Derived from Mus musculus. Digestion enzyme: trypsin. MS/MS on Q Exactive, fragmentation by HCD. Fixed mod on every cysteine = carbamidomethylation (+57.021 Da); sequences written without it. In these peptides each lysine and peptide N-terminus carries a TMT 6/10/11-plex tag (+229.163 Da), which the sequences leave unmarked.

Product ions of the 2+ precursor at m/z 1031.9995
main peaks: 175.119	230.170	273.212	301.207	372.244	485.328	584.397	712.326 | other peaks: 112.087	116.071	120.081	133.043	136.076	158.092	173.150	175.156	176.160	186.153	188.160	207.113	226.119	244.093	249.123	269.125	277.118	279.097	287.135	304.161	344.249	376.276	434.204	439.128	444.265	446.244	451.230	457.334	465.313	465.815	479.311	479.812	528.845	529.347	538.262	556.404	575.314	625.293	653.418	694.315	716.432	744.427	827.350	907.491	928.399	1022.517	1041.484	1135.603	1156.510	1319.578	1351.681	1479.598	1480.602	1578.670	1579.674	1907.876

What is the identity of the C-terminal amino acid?
R, arginine.

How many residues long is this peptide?
A total of 16 residues.

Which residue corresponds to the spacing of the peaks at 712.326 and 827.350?
Gap: 115.024 | Match: aspartate (D) | Residue mass: 115.027

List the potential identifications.
AAIVCYDLTDSSSFER
Confidence: firm
Other candidates: -

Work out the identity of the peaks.
175.119 (y1+); 304.161 (y2+); 451.230 (y3+); 538.262 (y4+); 625.293 (y5+); 712.326 (y6+); 827.350 (y7+); 928.399 (y8+); 1041.484 (y9+); 1156.510 (y10+); 1319.578 (y11+); 1479.598 (y12+); 1578.670 (y13+); 301.207 (b1+); 372.244 (b2+); 485.328 (b3+); 584.397 (b4+); 744.427 (b5+); 907.491 (b6+); 1022.517 (b7+); 1135.603 (b8+); 1351.681 (b10+); 158.092 (y1-NH3+); 287.135 (y2-NH3+); 434.204 (y3-NH3+); 694.315 (y6-H2O+); 273.212 (a1+); 344.249 (a2+); 457.334 (a3+); 556.404 (a4+); 716.432 (a5+); 249.123 (internal FE-CO); 277.118 (internal FE); 279.097 (internal YD); 439.128 (internal CYD); 112.087 (imm. R-NH3); 120.081 (imm. F); 133.043 (imm. C(cam)); 136.076 (imm. Y); 230.170 (cleaved tag); 1480.602 (y12+ isotope); 1579.674 (y13+ isotope)

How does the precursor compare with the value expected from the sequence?
The error is -1.7 ppm relative to the theoretical m/z of 1032.0013.